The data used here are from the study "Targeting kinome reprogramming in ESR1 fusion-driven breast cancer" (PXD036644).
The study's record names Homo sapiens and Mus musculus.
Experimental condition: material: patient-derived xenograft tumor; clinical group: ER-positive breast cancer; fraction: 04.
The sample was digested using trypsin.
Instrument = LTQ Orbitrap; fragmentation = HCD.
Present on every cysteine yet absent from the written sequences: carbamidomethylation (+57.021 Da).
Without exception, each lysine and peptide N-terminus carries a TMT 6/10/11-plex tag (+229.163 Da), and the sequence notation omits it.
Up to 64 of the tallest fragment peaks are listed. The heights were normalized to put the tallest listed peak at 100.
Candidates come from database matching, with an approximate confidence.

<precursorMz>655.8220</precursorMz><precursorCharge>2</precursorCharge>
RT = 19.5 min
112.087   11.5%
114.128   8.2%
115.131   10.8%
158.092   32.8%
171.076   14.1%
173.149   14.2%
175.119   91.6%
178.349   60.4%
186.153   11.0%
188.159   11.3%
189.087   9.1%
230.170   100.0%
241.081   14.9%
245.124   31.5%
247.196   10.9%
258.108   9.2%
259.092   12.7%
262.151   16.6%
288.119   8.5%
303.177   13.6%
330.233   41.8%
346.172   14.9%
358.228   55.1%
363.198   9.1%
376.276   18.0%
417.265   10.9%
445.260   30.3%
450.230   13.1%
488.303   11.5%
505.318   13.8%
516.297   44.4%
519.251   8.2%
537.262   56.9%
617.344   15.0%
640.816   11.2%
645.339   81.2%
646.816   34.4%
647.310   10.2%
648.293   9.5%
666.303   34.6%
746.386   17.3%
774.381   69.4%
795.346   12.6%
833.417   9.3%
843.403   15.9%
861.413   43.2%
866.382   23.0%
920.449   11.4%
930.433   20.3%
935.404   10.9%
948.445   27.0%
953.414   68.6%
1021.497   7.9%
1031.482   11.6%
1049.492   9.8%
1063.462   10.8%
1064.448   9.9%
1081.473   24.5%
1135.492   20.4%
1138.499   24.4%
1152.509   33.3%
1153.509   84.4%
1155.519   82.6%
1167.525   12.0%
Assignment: QSAEESSTSR
Reliability: very strong, 99%
Close rivals: none
Mods: only the fixed ones
Chemical formula: C48[13C]4H88N15[15N]O23
Calculated mass: 1309.6313 Da
Cleavages seen: 9 of 9
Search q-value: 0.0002
Protein match: Protein Mdm4 (MDM4, O15151)
Protein positions: 138-147
Residues the ladder does not order: none
Peak assignments: {"imm R-NH3": 112.087, "y1-NH3": 158.092, "int ST-H2O": 171.076, "y1": 175.119, "int ST": 189.087, "intact tag": 230.170, "int EE-H2O": 241.081, "y2-NH3": 245.124, "int EE": 259.092, "y2": 262.151, "int SAE": 288.119, "a1": 330.233, "y3-NH3": 346.172, "b1": 358.228, "y3": 363.198, "a2": 417.265, "b2": 445.260, "y4": 450.230, "a3": 488.303, "b3": 516.297, "y5-H2O": 519.251, "y5": 537.262, "a4": 617.344, "b4": 645.339, "precursor-H2O²⁺": 646.816, "precursor-NH3²⁺": 647.310, "y6-H2O": 648.293, "y6": 666.303, "a5": 746.386, "b5": 774.381, "y7": 795.346, "a6": 833.417, "b6-H2O": 843.403, "b6": 861.413, "y8": 866.382, "a7": 920.449, "b7-H2O": 930.433, "y9-H2O": 935.404, "b7": 948.445, "y9": 953.414, "a8": 1021.497, "b8-H2O": 1031.482, "b8": 1049.492}